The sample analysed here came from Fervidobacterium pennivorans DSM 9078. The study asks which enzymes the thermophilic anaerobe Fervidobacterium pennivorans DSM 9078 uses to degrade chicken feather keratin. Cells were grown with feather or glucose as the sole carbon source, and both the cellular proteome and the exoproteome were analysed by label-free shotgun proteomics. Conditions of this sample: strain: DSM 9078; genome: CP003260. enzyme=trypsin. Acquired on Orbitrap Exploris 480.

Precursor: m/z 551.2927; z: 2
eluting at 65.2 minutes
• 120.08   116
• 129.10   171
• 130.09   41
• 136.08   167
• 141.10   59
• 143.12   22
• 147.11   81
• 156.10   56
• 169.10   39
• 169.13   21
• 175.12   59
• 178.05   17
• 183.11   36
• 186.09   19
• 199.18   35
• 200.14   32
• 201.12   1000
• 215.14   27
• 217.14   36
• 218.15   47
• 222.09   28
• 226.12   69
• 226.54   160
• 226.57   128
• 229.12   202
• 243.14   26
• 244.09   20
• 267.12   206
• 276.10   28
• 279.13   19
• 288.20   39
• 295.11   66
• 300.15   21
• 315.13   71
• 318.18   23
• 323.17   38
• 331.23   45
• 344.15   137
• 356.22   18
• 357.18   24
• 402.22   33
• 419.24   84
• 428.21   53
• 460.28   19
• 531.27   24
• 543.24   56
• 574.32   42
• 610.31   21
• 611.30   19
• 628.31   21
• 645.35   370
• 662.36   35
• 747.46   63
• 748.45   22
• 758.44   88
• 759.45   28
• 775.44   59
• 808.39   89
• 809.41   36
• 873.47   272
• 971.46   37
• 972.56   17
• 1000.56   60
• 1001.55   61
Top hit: DIDIANELAK
Chance of being right: 99%
PTMs: none; Formula: C47H80N12O18; Calculated mass: 1100.5714 Da; Mass error: -0.5 ppm; Cleavages seen: 7 of 9; Observed mass: 1100.571 Da
Ions assigned:
• 120.08   116 <?>
• 129.10   171 <y1-H2O>
• 130.09   41 <y1-NH3>
• 136.08   167 <?>
• 141.10   59 <?>
• 143.12   22 <?>
• 147.11   81 <y1>
• 156.10   56 <?>
• 169.10   39 <?>
• 169.13   21 <?>
• 175.12   59 <?>
• 178.05   17 <?>
• 183.11   36 <?>
• 186.09   19 <internal AN>
• 199.18   35 <?>
• 200.14   32 <y2-H2O>
• 201.12   1000 <a2>
• 215.14   27 <internal EL-CO>
• 217.14   36 <?>
• 218.15   47 <y2>
• 222.09   28 <?>
• 226.12   69 <?>
• 226.54   160 <?>
• 226.57   128 <?>
• 229.12   202 <b2>
• 243.14   26 <internal EL>
• 244.09   20 <internal NE>
• 267.12   206 <?>
• 276.10   28 <?>
• 279.13   19 <?>
• 288.20   39 <?>
• 295.11   66 <?>
• 300.15   21 <internal DIA>
• 315.13   71 <internal ANE>
• 318.18   23 <?>
• 323.17   38 <?>
• 331.23   45 <y3>
• 344.15   137 <b3>
• 356.22   18 <?>
• 357.18   24 <internal NEL>
• 402.22   33 <?>
• 419.24   84 <?>
• 428.21   53 <internal IANE>
• 460.28   19 <y4>
• 531.27   24 <?>
• 543.24   56 <?>
• 574.32   42 <y5>
• 610.31   21 <?>
• 611.30   19 <?>
• 628.31   21 <?>
• 645.35   370 <?>
• 662.36   35 <?>
• 747.46   63 <?>
• 748.45   22 <?>
• 758.44   88 <y7>
• 759.45   28 <?>
• 775.44   59 <?>
• 808.39   89 <?>
• 809.41   36 <?>
• 873.47   272 <y8>
• 971.46   37 <?>
• 972.56   17 <?>
• 1000.56   60 <?>
• 1001.55   61 <?>